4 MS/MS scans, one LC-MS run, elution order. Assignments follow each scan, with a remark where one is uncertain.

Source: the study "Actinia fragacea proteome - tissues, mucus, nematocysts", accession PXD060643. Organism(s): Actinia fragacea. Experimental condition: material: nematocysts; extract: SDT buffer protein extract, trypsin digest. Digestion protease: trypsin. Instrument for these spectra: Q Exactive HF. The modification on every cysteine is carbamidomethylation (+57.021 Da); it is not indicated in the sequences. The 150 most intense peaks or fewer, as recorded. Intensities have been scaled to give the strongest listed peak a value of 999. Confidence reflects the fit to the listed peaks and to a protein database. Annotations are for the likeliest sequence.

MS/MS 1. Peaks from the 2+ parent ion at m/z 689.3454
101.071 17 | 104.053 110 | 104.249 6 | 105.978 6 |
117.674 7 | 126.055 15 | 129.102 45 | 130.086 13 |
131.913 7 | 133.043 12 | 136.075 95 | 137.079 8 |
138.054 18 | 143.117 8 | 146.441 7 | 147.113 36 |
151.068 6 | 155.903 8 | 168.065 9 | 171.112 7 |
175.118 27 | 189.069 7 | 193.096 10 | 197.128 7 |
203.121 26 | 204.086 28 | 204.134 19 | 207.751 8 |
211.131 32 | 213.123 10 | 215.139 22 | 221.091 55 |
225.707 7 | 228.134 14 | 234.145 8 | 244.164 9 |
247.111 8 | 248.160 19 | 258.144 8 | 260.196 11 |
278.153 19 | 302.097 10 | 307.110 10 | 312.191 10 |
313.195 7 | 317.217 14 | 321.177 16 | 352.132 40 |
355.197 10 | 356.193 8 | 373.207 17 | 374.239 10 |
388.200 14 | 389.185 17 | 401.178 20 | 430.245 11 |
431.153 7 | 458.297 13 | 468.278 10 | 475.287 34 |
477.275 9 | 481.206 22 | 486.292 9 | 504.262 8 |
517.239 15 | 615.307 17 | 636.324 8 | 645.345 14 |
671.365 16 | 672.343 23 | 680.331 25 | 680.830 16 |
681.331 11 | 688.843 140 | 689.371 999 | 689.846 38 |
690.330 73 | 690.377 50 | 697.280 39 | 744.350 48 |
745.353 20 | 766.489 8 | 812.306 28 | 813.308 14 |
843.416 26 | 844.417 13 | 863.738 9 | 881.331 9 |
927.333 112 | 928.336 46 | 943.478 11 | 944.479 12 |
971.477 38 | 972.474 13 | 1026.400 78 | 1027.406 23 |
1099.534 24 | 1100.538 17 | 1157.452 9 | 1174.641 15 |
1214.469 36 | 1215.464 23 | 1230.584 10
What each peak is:
ion	m/z
y1 +K	147.113
y2 +M	278.153
b3 +RED	401.178
b5 +TI	615.307
b6 +E	744.350
b7 +V	843.416
b8 +Q	971.477
b9 +Q	1099.534
b10 +M	1230.584
y1-H2O	129.102
y1-NH3	130.086
y3-H2O	388.200
y3-NH3	389.185
y4-NH3	517.239
a8	943.478
p-NH3++	680.331
p++	688.843
VQQ internal	356.193
immonium Q	101.071
immonium M	104.053
p-NH3++ isotope	680.830
p-NH3++ 2nd isotope	681.331
b6 isotope	745.353
b7 isotope	844.417
a8 isotope	944.479
b8 isotope	972.474
b9 isotope	1100.538
Sequences that fit:
1. REDTIEVQQMK via the M+1 peak	99%
Formula: C56H97N17O21S
Order taken from the database: R1-D3, T4-I5

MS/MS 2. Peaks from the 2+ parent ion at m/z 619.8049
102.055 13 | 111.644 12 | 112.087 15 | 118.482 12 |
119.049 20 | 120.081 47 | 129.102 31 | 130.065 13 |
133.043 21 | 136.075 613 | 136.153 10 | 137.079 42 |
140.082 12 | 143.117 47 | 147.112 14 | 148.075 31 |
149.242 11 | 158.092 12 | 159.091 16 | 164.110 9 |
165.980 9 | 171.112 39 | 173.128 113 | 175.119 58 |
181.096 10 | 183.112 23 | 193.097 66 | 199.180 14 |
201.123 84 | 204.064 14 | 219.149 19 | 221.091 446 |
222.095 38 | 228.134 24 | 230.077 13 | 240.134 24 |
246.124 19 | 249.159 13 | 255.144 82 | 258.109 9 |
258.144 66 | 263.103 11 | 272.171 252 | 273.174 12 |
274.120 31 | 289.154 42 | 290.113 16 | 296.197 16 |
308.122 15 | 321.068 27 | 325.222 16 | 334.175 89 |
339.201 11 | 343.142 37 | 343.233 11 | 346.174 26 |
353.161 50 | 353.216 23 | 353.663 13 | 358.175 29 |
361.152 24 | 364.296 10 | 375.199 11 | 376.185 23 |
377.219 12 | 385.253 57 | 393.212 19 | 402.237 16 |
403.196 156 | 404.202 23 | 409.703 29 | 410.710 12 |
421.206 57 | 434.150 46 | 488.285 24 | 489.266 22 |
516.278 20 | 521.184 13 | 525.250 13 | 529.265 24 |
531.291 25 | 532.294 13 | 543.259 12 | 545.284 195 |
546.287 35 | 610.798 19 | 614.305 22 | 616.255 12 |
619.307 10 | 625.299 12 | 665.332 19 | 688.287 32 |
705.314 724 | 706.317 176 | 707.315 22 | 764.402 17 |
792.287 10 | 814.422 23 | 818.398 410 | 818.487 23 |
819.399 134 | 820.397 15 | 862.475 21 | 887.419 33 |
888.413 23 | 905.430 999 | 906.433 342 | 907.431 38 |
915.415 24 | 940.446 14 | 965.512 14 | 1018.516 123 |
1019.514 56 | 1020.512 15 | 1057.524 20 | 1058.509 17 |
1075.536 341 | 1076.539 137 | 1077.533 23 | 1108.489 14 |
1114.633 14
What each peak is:
ion	m/z
y1 +K	147.112
y7	705.314
y7++	353.161
y8 +L	818.398
y8++	409.703
y9 +S	905.430
y10 +L	1018.516
y11 +G	1075.536
b2 +YG	221.091
b3 +L	334.175
b4 +S	421.206
b6 +LM	665.332
y1-H2O	129.102
y2-H2O	258.144
y7-NH3	688.287
y9-H2O	887.419
y11-H2O	1057.524
y11-NH3	1058.509
y11-H2O++	529.265
b4-H2O	403.196
b5-H2O	516.278
a2	193.097
a4	393.212
p-H2O++	610.798
GL-CO internal	143.117
GL internal	171.112
LS-CO internal	173.128
LS-H2O internal	183.112
LS internal	201.123
MPGG internal	343.142
immonium E	102.055
immonium Y	136.075
immonium Y isotope	137.079
b2 isotope	222.095
y7++ isotope	353.663
b4-H2O isotope	404.202
y7 isotope	706.317
y7 2nd isotope	707.315
y8 isotope	819.399
y8 2nd isotope	820.397
y9 isotope	906.433
y9 2nd isotope	907.431
y10 isotope	1019.514
y10 2nd isotope	1020.512
y11 isotope	1076.539
y11 2nd isotope	1077.533
Sequences that fit:
1. YGLSLMPGGSEK	75%

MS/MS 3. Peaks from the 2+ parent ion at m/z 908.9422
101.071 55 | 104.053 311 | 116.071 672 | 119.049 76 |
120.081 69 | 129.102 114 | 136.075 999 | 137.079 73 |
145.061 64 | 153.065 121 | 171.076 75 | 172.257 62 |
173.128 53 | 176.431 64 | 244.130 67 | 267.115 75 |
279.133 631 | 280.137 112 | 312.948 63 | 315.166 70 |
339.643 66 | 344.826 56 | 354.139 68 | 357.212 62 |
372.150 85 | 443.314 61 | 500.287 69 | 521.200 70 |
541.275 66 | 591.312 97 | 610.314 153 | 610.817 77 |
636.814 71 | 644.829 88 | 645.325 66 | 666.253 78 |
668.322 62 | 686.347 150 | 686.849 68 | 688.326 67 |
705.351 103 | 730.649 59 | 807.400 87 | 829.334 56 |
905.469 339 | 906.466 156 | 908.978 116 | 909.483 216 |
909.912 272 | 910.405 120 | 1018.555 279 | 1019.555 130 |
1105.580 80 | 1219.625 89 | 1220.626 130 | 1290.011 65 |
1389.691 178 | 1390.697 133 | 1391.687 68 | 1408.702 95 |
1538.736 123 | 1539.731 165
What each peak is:
ion	m/z
y1 +P	116.071
y2 +Y	279.133
b2 +KD	244.130
b3 +L	357.212
b5 +YA	591.312
b6 +N	705.351
b8 +TV	905.469
b9 +L	1018.555
b10 +S	1105.580
b12 +GG	1219.625
b12++	610.314
b15 +STM	1538.736
b6-NH3	688.326
b13-H2O++	644.829
b14-H2O	1389.691
SG internal	145.061
NTV internal	315.166
immonium M	104.053
immonium Y	136.075
immonium Y isotope	137.079
y2 isotope	280.137
b12++ isotope	610.817
b13-H2O++ isotope	645.325
b8 isotope	906.466
b9 isotope	1019.555
b12 isotope	1220.626
b14-H2O isotope	1390.697
b15 isotope	1539.731
Sequences that fit:
1. KDLYANTVLSGGSTMYP	99%
Formula: C80H125N19O27S
Order taken from the database: K1-D2, Y4-A5, T7-V8, S13-M15

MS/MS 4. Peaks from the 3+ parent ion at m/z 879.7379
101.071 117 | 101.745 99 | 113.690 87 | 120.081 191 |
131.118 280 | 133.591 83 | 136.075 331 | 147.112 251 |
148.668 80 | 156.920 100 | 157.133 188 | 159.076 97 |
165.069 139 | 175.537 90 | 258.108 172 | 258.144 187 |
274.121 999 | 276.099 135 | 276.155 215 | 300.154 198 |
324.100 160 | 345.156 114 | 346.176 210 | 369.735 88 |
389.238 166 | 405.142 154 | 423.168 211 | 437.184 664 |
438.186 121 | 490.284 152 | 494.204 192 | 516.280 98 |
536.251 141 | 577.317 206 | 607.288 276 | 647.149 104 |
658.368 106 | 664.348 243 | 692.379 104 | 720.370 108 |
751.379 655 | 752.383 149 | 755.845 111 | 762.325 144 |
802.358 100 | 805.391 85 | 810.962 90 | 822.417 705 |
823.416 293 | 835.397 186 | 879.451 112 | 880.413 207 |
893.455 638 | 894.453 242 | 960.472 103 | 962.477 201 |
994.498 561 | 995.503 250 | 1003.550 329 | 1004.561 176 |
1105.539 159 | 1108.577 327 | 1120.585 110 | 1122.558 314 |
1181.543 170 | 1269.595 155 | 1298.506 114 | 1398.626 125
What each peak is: no ion series assigned
Sequences that fit: no peptide assigned